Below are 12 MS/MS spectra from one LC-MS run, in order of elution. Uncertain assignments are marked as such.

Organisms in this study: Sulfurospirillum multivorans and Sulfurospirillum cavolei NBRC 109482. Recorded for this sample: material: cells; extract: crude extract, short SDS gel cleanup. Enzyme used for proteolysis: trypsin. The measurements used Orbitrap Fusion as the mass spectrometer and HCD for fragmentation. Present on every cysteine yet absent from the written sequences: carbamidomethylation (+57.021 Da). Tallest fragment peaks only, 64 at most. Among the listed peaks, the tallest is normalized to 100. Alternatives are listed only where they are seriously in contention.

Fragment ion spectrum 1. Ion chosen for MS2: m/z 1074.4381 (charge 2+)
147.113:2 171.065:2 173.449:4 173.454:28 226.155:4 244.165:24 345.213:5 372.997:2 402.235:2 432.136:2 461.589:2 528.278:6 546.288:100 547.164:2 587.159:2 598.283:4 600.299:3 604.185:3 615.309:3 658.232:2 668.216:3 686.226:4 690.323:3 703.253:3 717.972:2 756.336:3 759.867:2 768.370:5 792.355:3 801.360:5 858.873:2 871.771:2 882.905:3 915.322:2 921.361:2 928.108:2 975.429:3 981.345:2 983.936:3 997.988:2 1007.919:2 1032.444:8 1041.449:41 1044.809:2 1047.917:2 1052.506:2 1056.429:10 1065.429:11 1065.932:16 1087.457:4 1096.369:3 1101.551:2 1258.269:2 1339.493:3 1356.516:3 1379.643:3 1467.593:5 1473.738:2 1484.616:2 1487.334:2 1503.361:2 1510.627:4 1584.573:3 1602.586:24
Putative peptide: no reliable match

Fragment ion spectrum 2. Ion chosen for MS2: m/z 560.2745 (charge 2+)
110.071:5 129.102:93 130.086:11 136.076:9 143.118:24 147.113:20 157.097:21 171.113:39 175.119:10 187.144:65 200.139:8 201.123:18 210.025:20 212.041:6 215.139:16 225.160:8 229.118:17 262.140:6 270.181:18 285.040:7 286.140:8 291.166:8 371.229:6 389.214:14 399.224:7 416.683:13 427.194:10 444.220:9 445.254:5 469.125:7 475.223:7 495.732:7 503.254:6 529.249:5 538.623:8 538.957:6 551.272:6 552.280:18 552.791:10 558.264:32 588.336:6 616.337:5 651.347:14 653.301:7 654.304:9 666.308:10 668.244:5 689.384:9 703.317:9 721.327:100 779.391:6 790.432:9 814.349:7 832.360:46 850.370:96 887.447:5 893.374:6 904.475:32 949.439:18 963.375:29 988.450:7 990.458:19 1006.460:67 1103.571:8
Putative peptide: IGSPLENM(ox)DK
Assignment confidence: long shot, 30%
Other possibilities: something else [likely, 70%]
Peak labels: y1-H2O 129.102, y1-NH3 130.086, a2 143.118, y1 147.113, b2 171.113, y2 262.140, y8++ 475.223, precursor-H2O++ 551.272, y8 949.439, y9-H2O 988.450, y9 1006.460

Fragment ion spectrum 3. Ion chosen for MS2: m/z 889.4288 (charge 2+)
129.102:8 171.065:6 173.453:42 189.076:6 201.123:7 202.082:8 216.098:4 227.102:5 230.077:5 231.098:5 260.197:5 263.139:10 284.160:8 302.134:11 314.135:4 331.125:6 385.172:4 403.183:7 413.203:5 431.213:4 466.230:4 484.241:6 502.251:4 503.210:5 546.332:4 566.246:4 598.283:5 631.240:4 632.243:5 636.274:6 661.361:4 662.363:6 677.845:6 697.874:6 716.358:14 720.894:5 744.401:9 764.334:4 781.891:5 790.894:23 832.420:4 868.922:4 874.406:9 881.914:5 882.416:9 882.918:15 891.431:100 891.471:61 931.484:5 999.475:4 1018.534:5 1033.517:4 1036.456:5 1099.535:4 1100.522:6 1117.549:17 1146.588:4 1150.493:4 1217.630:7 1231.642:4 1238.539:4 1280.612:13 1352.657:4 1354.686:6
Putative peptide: unknown

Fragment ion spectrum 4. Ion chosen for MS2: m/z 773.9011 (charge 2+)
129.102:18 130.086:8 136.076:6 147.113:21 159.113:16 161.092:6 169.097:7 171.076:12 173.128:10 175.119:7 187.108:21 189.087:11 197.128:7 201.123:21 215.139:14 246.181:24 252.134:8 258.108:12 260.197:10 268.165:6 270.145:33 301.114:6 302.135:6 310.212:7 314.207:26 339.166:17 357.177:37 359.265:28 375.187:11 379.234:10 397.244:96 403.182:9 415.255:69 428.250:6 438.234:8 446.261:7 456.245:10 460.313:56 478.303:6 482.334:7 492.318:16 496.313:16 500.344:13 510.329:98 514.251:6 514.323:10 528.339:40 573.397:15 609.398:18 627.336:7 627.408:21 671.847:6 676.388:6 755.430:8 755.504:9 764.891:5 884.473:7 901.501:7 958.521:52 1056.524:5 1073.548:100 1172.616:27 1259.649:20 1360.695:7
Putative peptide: unknown

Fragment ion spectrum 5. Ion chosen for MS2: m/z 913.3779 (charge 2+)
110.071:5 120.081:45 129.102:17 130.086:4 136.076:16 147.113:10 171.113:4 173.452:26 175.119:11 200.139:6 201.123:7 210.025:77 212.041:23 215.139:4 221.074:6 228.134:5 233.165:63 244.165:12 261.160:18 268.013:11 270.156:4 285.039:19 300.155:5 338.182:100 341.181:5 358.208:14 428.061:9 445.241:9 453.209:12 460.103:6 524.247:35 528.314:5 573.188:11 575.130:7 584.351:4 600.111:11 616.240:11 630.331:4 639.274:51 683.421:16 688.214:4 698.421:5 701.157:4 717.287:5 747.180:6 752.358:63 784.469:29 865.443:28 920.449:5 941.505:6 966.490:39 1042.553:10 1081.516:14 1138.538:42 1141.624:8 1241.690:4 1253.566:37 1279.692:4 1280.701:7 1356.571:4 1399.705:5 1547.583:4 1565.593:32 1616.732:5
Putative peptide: no reliable match

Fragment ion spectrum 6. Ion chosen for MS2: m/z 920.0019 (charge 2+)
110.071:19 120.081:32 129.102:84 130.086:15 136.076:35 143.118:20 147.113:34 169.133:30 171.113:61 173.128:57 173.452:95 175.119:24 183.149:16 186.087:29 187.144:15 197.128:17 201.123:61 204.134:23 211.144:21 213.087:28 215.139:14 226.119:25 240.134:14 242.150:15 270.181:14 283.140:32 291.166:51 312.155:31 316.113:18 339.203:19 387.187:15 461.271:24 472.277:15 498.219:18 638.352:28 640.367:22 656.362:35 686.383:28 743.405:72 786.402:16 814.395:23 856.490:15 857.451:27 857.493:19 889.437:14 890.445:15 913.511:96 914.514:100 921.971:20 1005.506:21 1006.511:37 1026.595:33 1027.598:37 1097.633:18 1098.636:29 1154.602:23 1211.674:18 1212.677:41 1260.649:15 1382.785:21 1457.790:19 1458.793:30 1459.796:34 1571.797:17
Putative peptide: no reliable match

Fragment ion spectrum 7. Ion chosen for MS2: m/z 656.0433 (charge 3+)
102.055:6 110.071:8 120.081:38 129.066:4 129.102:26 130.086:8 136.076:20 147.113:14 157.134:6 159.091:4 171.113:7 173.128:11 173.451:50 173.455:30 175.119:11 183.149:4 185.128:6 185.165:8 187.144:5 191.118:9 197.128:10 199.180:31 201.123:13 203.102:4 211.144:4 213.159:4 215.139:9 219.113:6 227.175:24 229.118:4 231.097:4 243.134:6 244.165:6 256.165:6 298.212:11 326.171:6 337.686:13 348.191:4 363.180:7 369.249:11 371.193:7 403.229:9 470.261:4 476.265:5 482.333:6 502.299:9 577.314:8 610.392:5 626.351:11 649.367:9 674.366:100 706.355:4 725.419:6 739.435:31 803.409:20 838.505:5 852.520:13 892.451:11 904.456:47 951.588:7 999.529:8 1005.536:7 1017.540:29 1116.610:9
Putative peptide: unassigned
Seems to contain ions of: AFSIEMEGVIDQFVANAK (3+), giving y1 147.113, b2 219.113, y4 403.229, y5 502.299, y6 649.367, y8 892.451, y9 1005.536

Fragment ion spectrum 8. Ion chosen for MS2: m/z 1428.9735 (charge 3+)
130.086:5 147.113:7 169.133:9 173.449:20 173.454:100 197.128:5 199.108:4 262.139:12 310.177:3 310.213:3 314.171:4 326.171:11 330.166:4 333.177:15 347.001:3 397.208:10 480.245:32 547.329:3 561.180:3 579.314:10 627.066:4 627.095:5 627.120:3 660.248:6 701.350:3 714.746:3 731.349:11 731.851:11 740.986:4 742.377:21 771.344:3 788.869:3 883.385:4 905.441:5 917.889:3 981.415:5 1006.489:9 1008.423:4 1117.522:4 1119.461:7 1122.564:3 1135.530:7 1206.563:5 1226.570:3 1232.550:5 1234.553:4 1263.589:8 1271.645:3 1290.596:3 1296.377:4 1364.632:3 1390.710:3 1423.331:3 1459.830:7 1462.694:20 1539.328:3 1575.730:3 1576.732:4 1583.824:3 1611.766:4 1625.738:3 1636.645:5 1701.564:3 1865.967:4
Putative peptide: unassigned

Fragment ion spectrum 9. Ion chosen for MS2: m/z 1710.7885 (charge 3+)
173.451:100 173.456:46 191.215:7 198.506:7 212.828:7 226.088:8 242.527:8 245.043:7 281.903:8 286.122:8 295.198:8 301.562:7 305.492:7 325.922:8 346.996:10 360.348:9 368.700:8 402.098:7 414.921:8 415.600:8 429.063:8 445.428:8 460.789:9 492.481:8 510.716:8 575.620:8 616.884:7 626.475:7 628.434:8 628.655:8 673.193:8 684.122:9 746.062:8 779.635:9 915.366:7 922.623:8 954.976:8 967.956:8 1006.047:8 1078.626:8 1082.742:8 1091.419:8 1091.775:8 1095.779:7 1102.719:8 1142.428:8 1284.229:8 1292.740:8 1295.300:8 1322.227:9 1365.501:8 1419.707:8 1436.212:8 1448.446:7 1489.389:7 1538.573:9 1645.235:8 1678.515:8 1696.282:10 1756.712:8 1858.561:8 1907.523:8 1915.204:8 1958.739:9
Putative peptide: not identified

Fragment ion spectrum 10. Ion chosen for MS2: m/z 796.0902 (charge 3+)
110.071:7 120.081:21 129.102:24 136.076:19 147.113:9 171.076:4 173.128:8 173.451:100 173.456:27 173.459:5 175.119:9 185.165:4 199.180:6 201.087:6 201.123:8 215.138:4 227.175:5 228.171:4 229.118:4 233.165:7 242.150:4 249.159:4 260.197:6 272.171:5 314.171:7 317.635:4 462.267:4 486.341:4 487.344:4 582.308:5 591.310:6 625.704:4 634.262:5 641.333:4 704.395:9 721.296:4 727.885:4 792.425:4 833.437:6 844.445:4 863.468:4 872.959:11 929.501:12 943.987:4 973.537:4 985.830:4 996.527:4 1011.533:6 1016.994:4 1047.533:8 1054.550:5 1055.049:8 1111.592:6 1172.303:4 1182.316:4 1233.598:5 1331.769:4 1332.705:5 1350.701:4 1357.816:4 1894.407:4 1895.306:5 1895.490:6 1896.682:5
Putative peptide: no peptide assigned

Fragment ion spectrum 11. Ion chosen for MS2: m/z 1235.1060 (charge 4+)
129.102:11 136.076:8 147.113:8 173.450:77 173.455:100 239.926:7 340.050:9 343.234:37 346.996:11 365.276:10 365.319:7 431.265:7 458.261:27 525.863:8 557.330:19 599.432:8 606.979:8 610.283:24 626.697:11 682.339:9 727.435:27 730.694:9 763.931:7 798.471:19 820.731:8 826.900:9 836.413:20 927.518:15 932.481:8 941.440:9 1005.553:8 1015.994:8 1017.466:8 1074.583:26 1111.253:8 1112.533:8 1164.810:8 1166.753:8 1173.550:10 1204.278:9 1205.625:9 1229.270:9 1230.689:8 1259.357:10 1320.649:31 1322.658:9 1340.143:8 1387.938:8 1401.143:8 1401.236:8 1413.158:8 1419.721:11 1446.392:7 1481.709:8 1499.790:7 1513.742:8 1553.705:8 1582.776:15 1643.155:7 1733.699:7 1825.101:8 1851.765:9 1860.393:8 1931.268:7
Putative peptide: unknown

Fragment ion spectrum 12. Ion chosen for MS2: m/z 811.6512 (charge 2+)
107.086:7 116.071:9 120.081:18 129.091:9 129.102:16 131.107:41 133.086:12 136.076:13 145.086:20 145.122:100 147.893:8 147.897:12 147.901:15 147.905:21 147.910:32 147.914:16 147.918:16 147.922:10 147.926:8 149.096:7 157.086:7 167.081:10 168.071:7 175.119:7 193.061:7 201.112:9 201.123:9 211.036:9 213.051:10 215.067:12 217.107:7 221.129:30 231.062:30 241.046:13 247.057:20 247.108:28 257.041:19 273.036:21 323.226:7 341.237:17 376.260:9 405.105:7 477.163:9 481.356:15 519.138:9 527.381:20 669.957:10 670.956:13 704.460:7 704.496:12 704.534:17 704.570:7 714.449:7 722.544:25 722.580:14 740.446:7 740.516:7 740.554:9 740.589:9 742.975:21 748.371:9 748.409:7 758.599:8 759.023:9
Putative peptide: unknown